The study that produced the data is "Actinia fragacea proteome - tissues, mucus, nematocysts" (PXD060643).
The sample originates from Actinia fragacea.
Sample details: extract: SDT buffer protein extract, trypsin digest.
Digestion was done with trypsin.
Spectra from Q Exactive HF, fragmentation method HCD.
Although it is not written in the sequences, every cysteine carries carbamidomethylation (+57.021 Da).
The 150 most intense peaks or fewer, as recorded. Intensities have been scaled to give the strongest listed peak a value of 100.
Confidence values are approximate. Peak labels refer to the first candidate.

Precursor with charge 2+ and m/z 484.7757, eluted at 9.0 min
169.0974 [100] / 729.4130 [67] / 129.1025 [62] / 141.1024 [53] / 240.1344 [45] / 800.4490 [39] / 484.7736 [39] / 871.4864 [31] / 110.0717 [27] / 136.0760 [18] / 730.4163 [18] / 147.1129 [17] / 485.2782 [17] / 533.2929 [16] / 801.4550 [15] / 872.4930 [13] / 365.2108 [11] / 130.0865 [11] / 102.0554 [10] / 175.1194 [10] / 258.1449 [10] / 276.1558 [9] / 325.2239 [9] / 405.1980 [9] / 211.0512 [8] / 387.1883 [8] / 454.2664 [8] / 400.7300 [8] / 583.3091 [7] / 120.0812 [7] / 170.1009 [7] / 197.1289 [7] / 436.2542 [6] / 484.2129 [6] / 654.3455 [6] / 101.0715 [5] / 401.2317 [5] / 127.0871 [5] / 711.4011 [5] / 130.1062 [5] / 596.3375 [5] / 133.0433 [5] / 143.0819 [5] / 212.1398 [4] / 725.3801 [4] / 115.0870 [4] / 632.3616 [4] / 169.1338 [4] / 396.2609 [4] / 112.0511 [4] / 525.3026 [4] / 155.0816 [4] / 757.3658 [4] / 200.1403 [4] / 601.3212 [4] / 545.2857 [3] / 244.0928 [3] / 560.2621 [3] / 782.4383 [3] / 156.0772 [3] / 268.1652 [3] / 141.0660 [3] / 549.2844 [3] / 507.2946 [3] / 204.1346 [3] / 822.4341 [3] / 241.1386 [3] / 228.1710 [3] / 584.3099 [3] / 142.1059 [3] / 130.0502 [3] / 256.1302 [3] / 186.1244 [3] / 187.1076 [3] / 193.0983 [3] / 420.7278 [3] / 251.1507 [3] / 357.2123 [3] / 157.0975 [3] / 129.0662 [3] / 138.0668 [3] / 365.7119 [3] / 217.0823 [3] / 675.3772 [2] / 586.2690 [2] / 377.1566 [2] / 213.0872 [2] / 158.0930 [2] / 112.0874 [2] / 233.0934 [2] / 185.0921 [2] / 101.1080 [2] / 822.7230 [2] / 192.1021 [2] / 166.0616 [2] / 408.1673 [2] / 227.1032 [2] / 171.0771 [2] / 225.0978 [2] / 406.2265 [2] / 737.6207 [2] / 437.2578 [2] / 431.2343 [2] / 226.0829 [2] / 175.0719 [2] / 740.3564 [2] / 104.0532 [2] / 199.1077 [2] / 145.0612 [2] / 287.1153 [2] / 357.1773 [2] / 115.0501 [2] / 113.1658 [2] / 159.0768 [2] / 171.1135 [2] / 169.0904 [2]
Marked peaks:
169.0974: b2
729.4130: y6
129.1025: y1-H2O
141.1024: a2
240.1344: b3
800.4490: y7
484.7736: prec^2+
871.4864: y8
730.4163: y6 isotope
147.1129: y1
485.2782: prec^2+ isotope
533.2929: y4
801.4550: y7 isotope
872.4930: y8 isotope
365.2108: y6^2+
130.0865: y1-NH3
102.0554: E immonium
258.1449: y2-H2O
276.1558: y2
325.2239: internal PVK
405.1980: y3
387.1883: y3-H2O
454.2664: internal PVKE
400.7300: y7^2+
583.3091: internal PVKEE
170.1009: b2 isotope
197.1289: internal PV
436.2542: b5
401.2317: y7^2+ isotope
711.4011: y6-H2O
130.1062: y1-H2O isotope
143.0819: internal AA
212.1398: a3
115.0870: internal AA-CO
632.3616: y5
169.1338: internal PV-CO
396.2609: internal APVK
782.4383: y7-H2O
268.1652: internal APV
822.4341: b8
241.1386: b3 isotope
228.1710: internal VK
584.3099: internal PVKEE isotope
142.1059: a2 isotope
357.2123: internal VKE
365.7119: y6^2+ isotope
675.3772: b7-H2O
101.1080: K immonium
437.2578: b5 isotope
Peptide call: PAAPVKEEK, probability 99%
Modified residues: none; Theoretical neutral mass: 967.5338 Da; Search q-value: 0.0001; Stretches of unproven order: none